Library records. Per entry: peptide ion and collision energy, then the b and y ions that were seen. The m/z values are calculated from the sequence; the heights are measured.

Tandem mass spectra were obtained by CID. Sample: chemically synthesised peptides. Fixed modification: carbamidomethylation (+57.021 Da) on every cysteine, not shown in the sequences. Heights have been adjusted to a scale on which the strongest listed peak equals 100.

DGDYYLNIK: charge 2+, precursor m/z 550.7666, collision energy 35
173.06 4 b2
244.17 1 y4++
260.20 10 y2
288.08 34 b3
374.24 34 y3
407.23 6 y6++
451.15 27 b4
464.74 10 y7++
487.32 62 y4
493.25 4 y8++
614.21 28 b5
650.39 100 y5
727.29 19 b6
813.45 63 y6
841.34 7 b7
928.48 14 y7
954.42 10 b8

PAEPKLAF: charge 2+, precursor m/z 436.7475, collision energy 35
166.09 45 y1
169.10 42 b2
237.12 19 y2
288.18 3 y5++
298.14 56 b3
318.69 4 b6++
350.21 3 y3
354.21 60 b7++
388.22 2 y7++
395.19 3 b4
478.30 6 y4
523.29 12 b5
575.36 100 y5
636.37 16 b6
704.40 51 y6
707.41 32 b7
775.43 32 y7

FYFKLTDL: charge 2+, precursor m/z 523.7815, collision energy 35
247.13 7 y2
311.14 34 b2
348.18 2 y3
400.72 1 b6++
450.25 1 y7++
458.21 13 b3
461.26 3 y4
586.30 3 b4
589.36 10 y5
699.39 2 b5
736.42 100 y6
800.43 11 b6
899.49 5 y7
915.46 10 b7